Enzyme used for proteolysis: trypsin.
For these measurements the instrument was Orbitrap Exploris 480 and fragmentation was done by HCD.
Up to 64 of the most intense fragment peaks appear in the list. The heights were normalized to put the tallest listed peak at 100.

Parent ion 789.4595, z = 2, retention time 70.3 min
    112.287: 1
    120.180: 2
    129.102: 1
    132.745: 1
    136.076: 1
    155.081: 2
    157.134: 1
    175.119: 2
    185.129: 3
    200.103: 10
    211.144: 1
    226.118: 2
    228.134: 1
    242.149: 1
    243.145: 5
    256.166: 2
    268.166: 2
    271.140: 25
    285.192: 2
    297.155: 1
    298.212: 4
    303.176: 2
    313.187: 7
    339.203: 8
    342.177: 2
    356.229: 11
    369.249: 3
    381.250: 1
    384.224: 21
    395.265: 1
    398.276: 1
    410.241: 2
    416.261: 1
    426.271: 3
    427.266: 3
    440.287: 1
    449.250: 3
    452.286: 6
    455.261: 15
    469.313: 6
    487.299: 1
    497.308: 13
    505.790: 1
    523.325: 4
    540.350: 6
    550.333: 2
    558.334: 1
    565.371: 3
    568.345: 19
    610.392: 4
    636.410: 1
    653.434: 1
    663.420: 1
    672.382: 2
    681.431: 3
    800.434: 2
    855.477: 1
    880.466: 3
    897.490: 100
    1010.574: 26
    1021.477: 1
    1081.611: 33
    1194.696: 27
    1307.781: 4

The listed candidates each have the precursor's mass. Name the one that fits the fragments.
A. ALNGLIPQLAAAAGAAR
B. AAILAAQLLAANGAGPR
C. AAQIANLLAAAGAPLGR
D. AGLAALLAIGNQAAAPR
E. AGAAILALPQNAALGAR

E
Tally of matched b and y ions: 2 for A, 4 for B, 6 for C, 11 for D and 20 for E.

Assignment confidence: 99%
Fragment annotation: 157.134 [internal-AI-CO], 175.119 [y1], 185.129 [internal-AI], 200.103 [b3], 211.144 [internal-LP], 226.118 [internal-PQ], 242.149 [internal-ALG], 243.145 [a4], 256.166 [internal-AAI], 271.140 [b4], 298.212 [internal-AIL], 303.176 [y3], 313.187 [internal-GAAI], 339.203 [internal-LPQ], 356.229 [a5], 369.249 [internal-AAIL], 384.224 [b5], 395.265 [internal-LALP], 410.241 [internal-ALPQ], 416.261 [y4], 449.250 [y9++], 469.313 [a6], 487.299 [y5], 497.308 [b6], 505.790 [y10++], 540.350 [a7], 550.333 [b7-H2O], 558.334 [y6], 568.345 [b7], 653.434 [a8], 663.420 [b8-H2O], 672.382 [y7], 681.431 [b8], 800.434 [y8], 880.466 [y9-NH3], 897.490 [y9], 1010.574 [y10], 1081.611 [y11], 1194.696 [y12], 1307.781 [y13]